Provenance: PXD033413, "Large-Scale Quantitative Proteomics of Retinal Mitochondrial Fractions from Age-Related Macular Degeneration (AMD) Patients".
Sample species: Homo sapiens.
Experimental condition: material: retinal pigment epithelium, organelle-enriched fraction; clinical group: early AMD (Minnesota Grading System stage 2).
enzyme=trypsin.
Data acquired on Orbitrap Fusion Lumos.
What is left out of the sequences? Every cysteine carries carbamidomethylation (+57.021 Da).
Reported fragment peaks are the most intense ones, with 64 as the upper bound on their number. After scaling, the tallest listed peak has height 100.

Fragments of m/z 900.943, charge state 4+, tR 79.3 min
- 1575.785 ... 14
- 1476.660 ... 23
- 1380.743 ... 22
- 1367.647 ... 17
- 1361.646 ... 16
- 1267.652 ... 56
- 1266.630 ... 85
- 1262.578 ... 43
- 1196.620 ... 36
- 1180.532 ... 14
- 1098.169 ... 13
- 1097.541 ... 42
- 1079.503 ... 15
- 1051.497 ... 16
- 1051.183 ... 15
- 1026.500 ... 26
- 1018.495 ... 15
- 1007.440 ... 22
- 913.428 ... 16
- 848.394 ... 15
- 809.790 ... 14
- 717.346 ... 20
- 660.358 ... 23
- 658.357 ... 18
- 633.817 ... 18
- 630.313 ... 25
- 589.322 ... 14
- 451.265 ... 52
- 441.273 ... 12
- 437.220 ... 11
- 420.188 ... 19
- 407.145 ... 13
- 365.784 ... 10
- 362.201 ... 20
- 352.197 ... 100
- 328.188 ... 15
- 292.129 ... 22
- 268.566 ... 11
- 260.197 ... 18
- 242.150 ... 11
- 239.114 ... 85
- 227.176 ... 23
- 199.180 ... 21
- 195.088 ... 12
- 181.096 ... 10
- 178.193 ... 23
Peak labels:
260.20 → y2
589.32 → y5
660.36 → y6
1266.63 → y12
633.82 → y12++
1018.50 → y29+++
1575.79 → y30++
239.11 → b2
352.20 → b3
451.27 → b4
1079.50 → b9
1262.58 → b11-NH3
1051.50 → a9
Top hit: THLVPECQNSLHLSLGTSTSATPDGSHLAVDDLK
Match probability: 0.90
Calculated mass: 3599.7526 Da | Backbone bonds with an ion: 9 of 33 | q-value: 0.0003 | Taxon: Homo sapiens | Precursor neutral mass: 3599.743 Da
Probably mixed in: YQQLAVALDSSYVTNK (2+), giving b2 292.13, y3 362.20, b3 420.19, y8 913.43, y10 1097.54, y11 1196.62, y12 1267.65, y13 1380.74